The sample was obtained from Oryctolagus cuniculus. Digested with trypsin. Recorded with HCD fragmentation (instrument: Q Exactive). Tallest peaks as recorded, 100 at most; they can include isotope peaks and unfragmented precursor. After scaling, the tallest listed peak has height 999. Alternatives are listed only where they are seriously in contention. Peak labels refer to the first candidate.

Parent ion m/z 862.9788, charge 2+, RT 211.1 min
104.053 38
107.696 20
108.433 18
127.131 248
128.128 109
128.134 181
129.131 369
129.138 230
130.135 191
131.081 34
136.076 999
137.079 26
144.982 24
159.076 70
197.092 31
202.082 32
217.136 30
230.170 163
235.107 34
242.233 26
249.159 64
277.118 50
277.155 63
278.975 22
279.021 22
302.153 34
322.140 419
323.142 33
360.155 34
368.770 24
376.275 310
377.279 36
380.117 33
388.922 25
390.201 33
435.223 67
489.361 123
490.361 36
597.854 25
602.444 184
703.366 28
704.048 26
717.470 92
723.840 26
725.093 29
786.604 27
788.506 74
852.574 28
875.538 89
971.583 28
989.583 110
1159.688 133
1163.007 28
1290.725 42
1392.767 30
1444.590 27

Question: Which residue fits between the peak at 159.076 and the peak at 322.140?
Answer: The spacing comes out at 163.064. That corresponds to tyrosine (Y), residue mass 163.063.

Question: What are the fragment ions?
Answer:
104.053	Imm-M
127.131	reporter ion
128.128	reporter ion
128.134	reporter ion
129.131	reporter ion
129.138	reporter ion
130.135	reporter ion
136.076	Imm-Y
137.079	Imm-Y 13C
159.076	b2
202.082	internal NS
230.170	intact tag
235.107	internal AY
249.159	internal YL-CO
277.155	internal YL
302.153	internal LMG
322.140	b3
323.142	b3 13C
376.275	y1
377.279	y1 13C
435.223	b4
489.361	y2
490.361	y2 13C
602.444	y3
717.470	y4
788.506	y5
875.538	y6
989.583	y7
1159.688	y9
1290.725	y10

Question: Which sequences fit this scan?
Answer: SAYLMGLNSADLLK[TMT6plex] (prob. 0.99)

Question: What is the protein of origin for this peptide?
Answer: Myosin-7 (Q28699), residues 21 to 34; the same sequence is also encoded elsewhere (other genes: 1).

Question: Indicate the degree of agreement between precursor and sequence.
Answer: The theoretical value, m/z 862.9764, yields a relative error of +2.8 ppm.

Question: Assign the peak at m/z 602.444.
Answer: The ion observed at m/z 602.444 is y3. It represents the last 3 residues (LLK), charge 1+.